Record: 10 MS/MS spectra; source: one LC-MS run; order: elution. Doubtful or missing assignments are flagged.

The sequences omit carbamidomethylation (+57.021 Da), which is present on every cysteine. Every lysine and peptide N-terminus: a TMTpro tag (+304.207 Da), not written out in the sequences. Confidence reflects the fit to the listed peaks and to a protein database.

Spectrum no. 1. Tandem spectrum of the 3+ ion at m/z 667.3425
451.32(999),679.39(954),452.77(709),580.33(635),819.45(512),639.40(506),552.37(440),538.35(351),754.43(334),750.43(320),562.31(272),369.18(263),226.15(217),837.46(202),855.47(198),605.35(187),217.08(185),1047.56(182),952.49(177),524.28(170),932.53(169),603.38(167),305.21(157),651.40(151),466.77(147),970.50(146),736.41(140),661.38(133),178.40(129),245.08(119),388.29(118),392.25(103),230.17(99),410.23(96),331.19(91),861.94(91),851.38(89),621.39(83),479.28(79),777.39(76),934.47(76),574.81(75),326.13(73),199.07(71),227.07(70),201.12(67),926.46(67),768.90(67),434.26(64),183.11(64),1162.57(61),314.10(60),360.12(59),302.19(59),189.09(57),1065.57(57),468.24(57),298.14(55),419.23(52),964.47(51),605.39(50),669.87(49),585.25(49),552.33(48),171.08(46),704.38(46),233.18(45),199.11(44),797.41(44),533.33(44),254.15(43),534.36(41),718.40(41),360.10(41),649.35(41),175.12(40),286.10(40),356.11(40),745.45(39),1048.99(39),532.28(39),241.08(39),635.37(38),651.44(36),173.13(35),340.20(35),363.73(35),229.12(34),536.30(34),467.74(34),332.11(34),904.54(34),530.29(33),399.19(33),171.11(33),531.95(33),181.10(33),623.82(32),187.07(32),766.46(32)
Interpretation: SSTVAS[+79.9663]LDTDSTK
Estimated probability: 99%
Chemical formula: C68[13C]14H141N16[15N]4O34P
Calculated mass: 1999.0008 Da
Mass error: +2.4 ppm
Matched intensity: 60%
Protein: Integrin beta-1-binding protein 1 (ITGB1BP1, O14713)
Position in protein: 36-48
Ion assignments:
ion	m/z
y1	451.32
b4	679.39
b3	580.33
b6-98	819.45
y3	639.40
y2	552.37
y4	754.43
b5	750.43
b3-18	562.31
y5-18	837.46
y5	855.47
int DT	217.08
b8-98	1047.56
y6-18	952.49
b7-98	932.53
tag ion	305.21
a4	651.40
y6	970.50
y4-18	736.41
b4-18	661.38
b1	392.25
y3-18	621.39
b2	479.28
int DT-18	199.07
int TV	201.12
int TV-18	183.11
int DTD-18	314.10
int ST	189.09
y7-18	1065.57
y5-18^2+	419.23
a3	552.33
int ST-18	171.08
y2-18	534.36
int TV-28	173.13
int LD	229.12
int DTD	332.11
int VA	171.11

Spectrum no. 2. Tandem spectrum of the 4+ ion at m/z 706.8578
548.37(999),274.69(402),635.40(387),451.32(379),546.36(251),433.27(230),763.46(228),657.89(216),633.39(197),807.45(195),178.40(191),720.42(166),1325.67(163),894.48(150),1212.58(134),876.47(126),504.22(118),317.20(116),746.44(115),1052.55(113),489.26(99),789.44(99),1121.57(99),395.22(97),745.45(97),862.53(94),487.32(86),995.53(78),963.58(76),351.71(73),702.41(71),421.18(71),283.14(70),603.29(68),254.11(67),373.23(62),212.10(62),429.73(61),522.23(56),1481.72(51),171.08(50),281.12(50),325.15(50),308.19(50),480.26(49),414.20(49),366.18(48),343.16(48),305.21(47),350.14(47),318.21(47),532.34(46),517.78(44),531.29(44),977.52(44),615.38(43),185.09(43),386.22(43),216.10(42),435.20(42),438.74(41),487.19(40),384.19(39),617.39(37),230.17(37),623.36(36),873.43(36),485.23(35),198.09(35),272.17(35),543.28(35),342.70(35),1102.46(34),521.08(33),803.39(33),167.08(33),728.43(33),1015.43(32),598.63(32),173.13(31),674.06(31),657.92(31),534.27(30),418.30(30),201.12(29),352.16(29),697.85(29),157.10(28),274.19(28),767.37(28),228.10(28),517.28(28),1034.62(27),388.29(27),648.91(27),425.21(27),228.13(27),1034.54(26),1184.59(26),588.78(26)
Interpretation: QISSSSTGCLSS[+79.9663]PNATVQSPK
Estimated probability: 80%
Alternatives: QISSSSTGCLS[+79.9663]SPNATVQSPK, probability 20%
The site of the modification is ambiguous.
Protein: Influenza virus NS1A-binding protein (IVNS1ABP, Q9Y6Y0)
Position in protein: 266-286
Ion assignments (best match):
ion	m/z
y2	548.37
y2^2+	274.69
y3	635.40
y1	451.32
b2	546.36
b1	433.27
y4	763.46
b3	633.39
b5	807.45
b4	720.42
b10	1325.67
b6	894.48
b9	1212.58
b6-18	876.47
y4-17	746.44
b8	1052.55
b5-18	789.44
y4-18	745.45
y5	862.53
b7	995.53
y6	963.58
b4-18	702.41
int PNA	283.14
y4-18^2+	373.23
int PN	212.10
b12-98	1481.72
tag ion	305.21
y3^2+	318.21
b7-18	977.52
b3-18	615.38
int SP	185.09
int QS	216.10
int PNAT	384.19
y3-18	617.39
y9^2+	623.36
int QS-18	198.09
int SP-18	167.08
int IS-28	173.13
int IS	201.12
y10-18^2+	697.85
int SP-28	157.10
y7	1034.62
int VQ	228.13
b8-18	1034.54
a9	1184.59

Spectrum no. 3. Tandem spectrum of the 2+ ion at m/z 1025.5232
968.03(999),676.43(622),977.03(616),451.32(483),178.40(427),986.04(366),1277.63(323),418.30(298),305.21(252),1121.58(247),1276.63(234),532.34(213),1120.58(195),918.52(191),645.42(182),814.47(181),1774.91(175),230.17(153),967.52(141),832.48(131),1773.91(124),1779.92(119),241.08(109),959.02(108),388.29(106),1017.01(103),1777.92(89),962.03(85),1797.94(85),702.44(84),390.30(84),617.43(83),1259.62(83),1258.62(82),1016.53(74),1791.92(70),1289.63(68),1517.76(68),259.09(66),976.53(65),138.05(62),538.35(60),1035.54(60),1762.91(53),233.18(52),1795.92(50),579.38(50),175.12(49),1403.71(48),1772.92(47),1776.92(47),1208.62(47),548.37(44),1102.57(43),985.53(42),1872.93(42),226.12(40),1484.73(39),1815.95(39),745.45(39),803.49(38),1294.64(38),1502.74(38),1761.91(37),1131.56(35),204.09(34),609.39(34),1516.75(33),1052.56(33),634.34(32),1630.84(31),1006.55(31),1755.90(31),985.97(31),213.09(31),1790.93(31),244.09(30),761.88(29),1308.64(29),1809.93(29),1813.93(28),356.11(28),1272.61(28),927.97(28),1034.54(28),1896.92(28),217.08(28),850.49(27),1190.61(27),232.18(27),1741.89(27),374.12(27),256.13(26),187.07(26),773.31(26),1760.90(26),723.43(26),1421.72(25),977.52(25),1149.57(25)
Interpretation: LNLGTDSDSS[+79.9663]PQK
Estimated probability: 95%
Chemical formula: C71[13C]14H143N18[15N]4O33P
Calculated mass: 2049.0277 Da
Mass error: +2.0 ppm
Matched intensity: 39%
Protein: Serine/threonine-protein kinase N1 (PKN1, Q16512)
Position in protein: 553-565
Ion assignments:
ion	m/z
y3	676.43
y1	451.32
b10-98 isotope	1277.63
b1	418.30
tag ion	305.21
b8 isotope	1121.58
b10-98	1276.63
b2	532.34
b8	1120.58
b6	918.52
b3	645.42
y5-98	832.48
precursor-17^2+	1017.01
b4	702.44
a1	390.30
a3	617.43
precursor-98^2+	976.53
y2	579.38
b8-18	1102.57
y4-98	745.45
b5	803.49
y7-98	1034.54
y8-98	1149.57

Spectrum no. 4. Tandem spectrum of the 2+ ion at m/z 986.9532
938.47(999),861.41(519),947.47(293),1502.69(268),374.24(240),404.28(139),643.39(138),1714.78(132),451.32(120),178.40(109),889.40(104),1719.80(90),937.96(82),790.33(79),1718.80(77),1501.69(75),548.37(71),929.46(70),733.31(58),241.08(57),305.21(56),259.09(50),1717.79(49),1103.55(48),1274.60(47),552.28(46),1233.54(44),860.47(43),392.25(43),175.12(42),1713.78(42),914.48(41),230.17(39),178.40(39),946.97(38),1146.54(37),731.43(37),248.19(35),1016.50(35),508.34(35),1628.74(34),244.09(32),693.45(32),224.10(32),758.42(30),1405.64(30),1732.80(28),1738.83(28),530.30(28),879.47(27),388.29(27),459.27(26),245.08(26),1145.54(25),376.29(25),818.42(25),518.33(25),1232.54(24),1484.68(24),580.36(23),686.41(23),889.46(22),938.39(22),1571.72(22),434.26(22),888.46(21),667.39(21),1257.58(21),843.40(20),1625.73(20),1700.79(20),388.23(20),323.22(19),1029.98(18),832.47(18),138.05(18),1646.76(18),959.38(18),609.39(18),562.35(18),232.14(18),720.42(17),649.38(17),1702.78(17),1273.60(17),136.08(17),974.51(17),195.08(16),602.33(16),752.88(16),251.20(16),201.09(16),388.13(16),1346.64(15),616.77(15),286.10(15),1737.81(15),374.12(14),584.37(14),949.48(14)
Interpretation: S[+79.9663]PMQEEEDLAAGVGR
Estimated probability: 90%
Chemical formula: C72[13C]7H131N20[15N]2O32PS
Calculated mass: 1971.8934 Da
Mass error: -0.8 ppm
Matched intensity: 11%
Protein: Ubiquitin carboxyl-terminal hydrolase BAP1 (BAP1, Q92560)
Position in protein: 369-383
Ion assignments:
ion	m/z
y7	643.39
precursor-98^2+	937.96
y14	1501.69
tag ion	305.21
y1	175.12
y10	1016.50
y8	758.42
y6	530.30
y5	459.27
y11	1145.54
b8-98	1232.54
y4	388.23
y2	232.14
y12	1273.60
b3-98	602.33

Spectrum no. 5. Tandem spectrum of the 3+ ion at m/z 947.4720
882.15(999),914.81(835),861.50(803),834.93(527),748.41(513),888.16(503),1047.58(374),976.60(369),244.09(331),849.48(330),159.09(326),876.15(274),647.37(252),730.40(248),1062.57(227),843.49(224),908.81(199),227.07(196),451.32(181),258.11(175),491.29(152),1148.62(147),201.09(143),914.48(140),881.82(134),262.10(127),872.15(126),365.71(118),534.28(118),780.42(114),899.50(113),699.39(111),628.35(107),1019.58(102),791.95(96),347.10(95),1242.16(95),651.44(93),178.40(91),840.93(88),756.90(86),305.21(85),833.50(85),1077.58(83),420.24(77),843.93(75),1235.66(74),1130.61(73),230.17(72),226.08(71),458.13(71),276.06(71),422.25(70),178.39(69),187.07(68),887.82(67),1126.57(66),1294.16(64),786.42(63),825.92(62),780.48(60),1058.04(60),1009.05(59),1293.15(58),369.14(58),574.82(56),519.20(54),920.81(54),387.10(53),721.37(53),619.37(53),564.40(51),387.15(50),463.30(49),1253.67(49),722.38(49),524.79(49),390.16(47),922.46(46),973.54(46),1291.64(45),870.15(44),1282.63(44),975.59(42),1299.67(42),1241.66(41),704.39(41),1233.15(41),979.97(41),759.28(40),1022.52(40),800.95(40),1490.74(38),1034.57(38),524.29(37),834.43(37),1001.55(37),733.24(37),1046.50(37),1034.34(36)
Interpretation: WHASLYPAS[+79.9663]GRSS[+79.9663]PVESLK
Estimated probability: 60%
Alternatives: WHASLYPASGRS[+79.9663]S[+79.9663]PVESLK, probability 25%; WHASLYPAS[+79.9663]GRS[+79.9663]SPVESLK, probability 10%
The site of the modification is ambiguous.
Protein: Eukaryotic translation initiation factor 4E transporter (EIF4ENIF1, Q9NRA8)
Position in protein: 66-84
Ion assignments (best match):
ion	m/z
precursor-98^3+	914.81
y6	976.60
Imm-W	159.09
b6	1062.57
y1	451.32
b1	491.29
b5	899.50
b3	699.39
b2	628.35
y3	651.44
y13-98^2+	840.93
b11-98^2+	756.90
tag ion	305.21
y7-17	1126.57
b4	786.42
y4	780.48
y17-98^2+	1058.04
y2	564.40
a1	463.30
y10^2+	722.38
y14-98^2+	922.46
b9-98	1299.67
y16-98^2+	1022.52
a6	1034.57
b16-98^2+	1046.50

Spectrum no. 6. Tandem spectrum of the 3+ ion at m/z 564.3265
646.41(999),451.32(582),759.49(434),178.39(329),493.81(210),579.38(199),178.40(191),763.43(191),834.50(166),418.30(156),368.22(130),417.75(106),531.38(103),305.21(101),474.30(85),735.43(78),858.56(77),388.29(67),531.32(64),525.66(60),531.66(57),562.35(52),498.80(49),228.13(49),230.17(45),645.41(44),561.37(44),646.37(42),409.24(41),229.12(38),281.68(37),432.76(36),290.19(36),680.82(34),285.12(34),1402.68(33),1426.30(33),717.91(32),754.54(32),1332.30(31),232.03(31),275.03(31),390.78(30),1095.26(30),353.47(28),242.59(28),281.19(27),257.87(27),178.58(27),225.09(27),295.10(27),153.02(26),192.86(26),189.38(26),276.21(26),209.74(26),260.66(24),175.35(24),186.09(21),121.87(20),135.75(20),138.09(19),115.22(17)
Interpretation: LIDIVS[+79.9663]SQK
Estimated probability: 50%
Alternatives: LIDIVSS[+79.9663]QK, probability 50%
The site of the modification is ambiguous.
Protein: Serine/threonine-protein kinase Chk1 (CHEK1, O14757)
Position in protein: 462-470
Ion assignments (best match):
ion	m/z
b3	646.41
y1	451.32
b4	759.49
y2	579.38
y5-98	834.50
b1	418.30
y4-98^2+	368.22
y5-98^2+	417.75
b2	531.38
tag ion	305.21
y6-98^2+	474.30
y4-98	735.43
b5	858.56
precursor-98^3+	531.66
y2-17	562.35
y2-18	561.37
int ID	229.12
y2-17^2+	281.68
y2^2+	290.19

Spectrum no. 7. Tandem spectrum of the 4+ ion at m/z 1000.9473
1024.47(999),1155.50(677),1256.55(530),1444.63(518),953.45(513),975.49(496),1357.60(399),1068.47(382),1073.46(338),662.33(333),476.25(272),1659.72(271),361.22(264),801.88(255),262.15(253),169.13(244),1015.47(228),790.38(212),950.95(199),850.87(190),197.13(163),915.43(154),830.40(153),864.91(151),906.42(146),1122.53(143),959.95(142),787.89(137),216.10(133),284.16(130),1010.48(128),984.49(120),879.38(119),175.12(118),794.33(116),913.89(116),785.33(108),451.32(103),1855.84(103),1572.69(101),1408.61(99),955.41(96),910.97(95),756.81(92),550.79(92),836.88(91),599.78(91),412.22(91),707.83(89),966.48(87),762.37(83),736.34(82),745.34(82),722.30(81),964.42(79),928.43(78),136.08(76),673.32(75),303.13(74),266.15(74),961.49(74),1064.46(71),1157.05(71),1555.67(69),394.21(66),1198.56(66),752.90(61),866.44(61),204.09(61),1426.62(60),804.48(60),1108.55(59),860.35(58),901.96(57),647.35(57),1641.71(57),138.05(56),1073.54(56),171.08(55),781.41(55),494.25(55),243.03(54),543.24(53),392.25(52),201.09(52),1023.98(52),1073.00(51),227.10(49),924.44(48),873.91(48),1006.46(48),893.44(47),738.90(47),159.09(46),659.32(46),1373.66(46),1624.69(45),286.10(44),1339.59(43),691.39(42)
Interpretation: SWS[+79.9663]DRS[+79.9663]IFSGIGSTAEPVSQSTTSDYQWDVSR
Estimated probability: 85%
Alternatives: S[+79.9663]WSDRS[+79.9663]IFSGIGSTAEPVSQSTTSDYQWDVSR, probability 15%
The site of the modification is ambiguous.
Chemical formula: C160[13C]7H253N43[15N]2O65P2
Calculated mass: 3999.7526 Da
Mass error: +1.9 ppm
Matched intensity: 72%
Protein: Protein LYRIC (MTDH, Q86UE4)
Position in protein: 339-370
Ion assignments (best match):
ion	m/z
b16-98^2+	1024.47
y9	1155.50
y10	1256.55
y12	1444.63
y7	953.45
y11	1357.60
y8	1068.47
b16^2+	1073.46
y5	662.33
y4	476.25
y14	1659.72
y3	361.22
b11-98^2+	801.88
y2	262.15
int PV-28	169.13
y6	790.38
b11^2+	850.87
int PV	197.13
b12-98^2+	830.40
b18-98^2+	1122.53
b15-98^2+	959.95
int SQ	216.10
int PVS	284.16
b12^2+	879.38
y1	175.12
b10^2+	794.33
b13-18^2+	913.89
b10-18^2+	785.33
y16	1855.84
y13	1572.69
b9-18^2+	756.81
b7-98^2+	599.78
int PVSQ	412.22
b4-98	762.37
b10-98^2+	745.34
b8^2+	722.30
b14-18^2+	964.42
y16^2+	928.43
Imm-Y	136.08
b8-98^2+	673.32
int SQS	303.13
int PVS-18	266.15
b16-18^2+	1064.46
y13-17	1555.67
b7-98	1198.56
y12-18	1426.62
b4	860.35
b3-98	647.35
y14-18	1641.71
b6-98^2+	543.24
b1	392.25
int AE	201.09
b17-98^2+	1073.00
int EP	227.10
b14-98^2+	924.44
b13-98^2+	873.91
Imm-W	159.09
y11-18	1339.59

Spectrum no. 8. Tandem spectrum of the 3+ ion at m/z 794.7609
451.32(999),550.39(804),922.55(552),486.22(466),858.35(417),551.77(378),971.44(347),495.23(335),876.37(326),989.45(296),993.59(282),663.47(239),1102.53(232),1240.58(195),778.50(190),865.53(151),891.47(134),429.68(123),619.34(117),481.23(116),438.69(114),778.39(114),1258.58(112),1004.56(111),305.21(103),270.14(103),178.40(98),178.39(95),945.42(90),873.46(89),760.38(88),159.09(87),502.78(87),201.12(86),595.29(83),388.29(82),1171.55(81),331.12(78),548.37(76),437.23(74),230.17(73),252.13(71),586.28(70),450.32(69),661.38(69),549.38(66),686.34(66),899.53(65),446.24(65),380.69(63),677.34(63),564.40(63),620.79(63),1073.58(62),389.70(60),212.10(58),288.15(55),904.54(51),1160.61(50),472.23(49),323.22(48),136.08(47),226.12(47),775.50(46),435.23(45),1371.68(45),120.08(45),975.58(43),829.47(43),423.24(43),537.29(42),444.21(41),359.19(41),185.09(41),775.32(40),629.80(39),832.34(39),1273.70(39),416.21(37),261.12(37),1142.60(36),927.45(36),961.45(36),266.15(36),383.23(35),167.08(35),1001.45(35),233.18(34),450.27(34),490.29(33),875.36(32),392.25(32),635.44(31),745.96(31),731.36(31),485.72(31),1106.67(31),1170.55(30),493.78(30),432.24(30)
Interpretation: SS[+79.9663]SETILSSLAGSDIVK
Estimated probability: 50%
Alternatives: SSS[+79.9663]ETILSSLAGSDIVK, probability 45%
The site of the modification is ambiguous.
Protein: Cerebellar degeneration-related protein 2 (CDR2, Q01850)
Position in protein: 309-325
Ion assignments (best match):
ion	m/z
y1	451.32
y2	550.39
y6	922.55
b5-18	858.35
b6-18	971.44
b5	876.37
b6	989.45
y7	993.59
y3	663.47
b7	1102.53
y4	778.50
y5	865.53
b6-98	891.47
b5-98	778.39
b9-18	1258.58
b7-98	1004.56
tag ion	305.21
int LSS-18	270.14
int LS	201.12
b8-18	1171.55
int AGSD	331.12
b4-98	677.34
int LSS	288.15
y6-18	904.54
b10-18	1371.68
y7-18	975.58
int SSLA	359.19
b4	775.32
a6	961.45
b1	392.25
y8	1106.67

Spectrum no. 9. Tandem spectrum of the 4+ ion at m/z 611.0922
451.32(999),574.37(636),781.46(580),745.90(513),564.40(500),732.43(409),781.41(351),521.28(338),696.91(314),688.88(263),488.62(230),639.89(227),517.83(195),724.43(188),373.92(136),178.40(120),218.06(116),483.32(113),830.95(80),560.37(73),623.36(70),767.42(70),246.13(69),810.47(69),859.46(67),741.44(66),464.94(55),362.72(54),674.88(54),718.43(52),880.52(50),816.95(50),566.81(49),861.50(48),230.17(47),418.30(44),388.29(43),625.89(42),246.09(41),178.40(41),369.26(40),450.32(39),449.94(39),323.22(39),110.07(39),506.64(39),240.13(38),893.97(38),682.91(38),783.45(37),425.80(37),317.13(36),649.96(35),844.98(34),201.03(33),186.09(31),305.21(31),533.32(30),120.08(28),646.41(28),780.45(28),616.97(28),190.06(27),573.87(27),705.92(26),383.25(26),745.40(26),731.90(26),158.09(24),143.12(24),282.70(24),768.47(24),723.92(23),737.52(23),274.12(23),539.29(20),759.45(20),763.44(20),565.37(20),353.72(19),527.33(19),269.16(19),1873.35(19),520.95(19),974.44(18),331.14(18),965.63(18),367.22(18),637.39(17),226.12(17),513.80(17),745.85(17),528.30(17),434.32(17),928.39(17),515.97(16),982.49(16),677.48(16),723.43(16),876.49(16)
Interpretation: KIDS[+79.9663]LMNAVGCLK
Estimated probability: 99%
Chemical formula: C85[13C]21H185N20[15N]6O31PS2
Calculated mass: 2440.3405 Da
Mass error: -0.3 ppm
Matched intensity: 70%
Protein: Outer dense fiber protein 2 (ODF2, Q5BJF6)
Position in protein: 126-138
Ion assignments:
ion	m/z
y1	451.32
b5-98^2+	574.37
y4	781.46
b7^2+	745.90
y2	564.40
b8-98^2+	732.43
b8^2+	781.41
b7-98^2+	696.91
b6^2+	688.88
b6-98^2+	639.89
b4-98^2+	517.83
y3	724.43
int GC	218.06
b3^2+	483.32
b9^2+	830.95
b5^2+	623.36
int CL-28	246.13
b10-98^2+	810.47
b10^2+	859.46
y3^2+	362.72
y5	880.52
b4^2+	566.81
int MN	246.09
b1^2+	369.26
b2^2+	425.80
int MNA	317.13
int NA	186.09
tag ion	305.21
int GC-28	190.06
int NA-28	158.09
y2^2+	282.70
b1	737.52
int CL	274.12
y4-18	763.44
int GCL	331.14
b3	965.63

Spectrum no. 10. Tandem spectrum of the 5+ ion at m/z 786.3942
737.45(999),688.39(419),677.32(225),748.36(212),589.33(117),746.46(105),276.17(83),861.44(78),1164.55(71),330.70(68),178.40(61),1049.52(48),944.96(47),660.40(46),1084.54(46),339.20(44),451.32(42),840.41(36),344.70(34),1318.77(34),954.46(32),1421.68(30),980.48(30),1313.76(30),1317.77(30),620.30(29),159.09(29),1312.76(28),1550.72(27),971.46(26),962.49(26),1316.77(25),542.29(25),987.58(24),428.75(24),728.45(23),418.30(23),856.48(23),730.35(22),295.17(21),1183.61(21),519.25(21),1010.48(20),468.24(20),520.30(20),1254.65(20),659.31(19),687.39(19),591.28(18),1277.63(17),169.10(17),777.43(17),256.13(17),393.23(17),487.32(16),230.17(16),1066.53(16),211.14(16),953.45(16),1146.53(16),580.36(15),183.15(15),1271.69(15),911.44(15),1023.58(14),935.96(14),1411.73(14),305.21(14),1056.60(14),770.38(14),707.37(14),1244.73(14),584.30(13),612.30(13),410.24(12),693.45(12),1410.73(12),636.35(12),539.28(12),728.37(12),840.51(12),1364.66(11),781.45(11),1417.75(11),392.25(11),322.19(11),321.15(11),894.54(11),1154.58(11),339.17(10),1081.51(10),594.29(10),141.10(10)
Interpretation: SQS[+79.9663]VPASTGLGWGSGLVAPLQEGSIDSTLAGTQDTR
Estimated probability: 99%
Chemical formula: C158[13C]7H269N44[15N]2O62P
Calculated mass: 3926.9224 Da
Mass error: +3.1 ppm
Matched intensity: 46%
Protein: Neurobeachin-like protein 2 (NBEAL2, Q6ZNJ1)
Position in protein: 757-792
Ion assignments:
ion	m/z
b4-98	688.39
y6	677.32
y7	748.36
b3-98	589.33
y2	276.17
y8	861.44
y11	1164.55
y10	1049.52
y18^2+	944.96
int PLQ	339.20
b6	954.46
y14	1421.68
y19^2+	980.48
y5	620.30
Imm-W	159.09
y15	1550.72
y9	962.49
b6-98	856.48
y7-18	730.35
y4	519.25
int PLQE	468.24
b2	520.30
a3	659.31
y12	1277.63
int PA	169.10
int PAS	256.13
int PL	211.14
y11-18	1146.53
int PL-28	183.15
b11-98	1271.69
y18-18^2+	935.96
tag ion	305.21
int PLQEGS	612.30
int APLQ	410.24
y13	1364.66
b1	392.25
y6^2+	339.17
int PA-28	141.10

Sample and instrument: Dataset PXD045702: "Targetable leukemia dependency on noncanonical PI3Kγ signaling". Origin (species): Homo sapiens. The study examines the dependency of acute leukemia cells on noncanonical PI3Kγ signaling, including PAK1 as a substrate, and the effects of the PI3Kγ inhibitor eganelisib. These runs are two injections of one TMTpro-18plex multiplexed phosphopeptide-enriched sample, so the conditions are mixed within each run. Peptides were generated by digestion with trypsin. The spectra come from Orbitrap Fusion Lumos, and fragmentation was by HCD.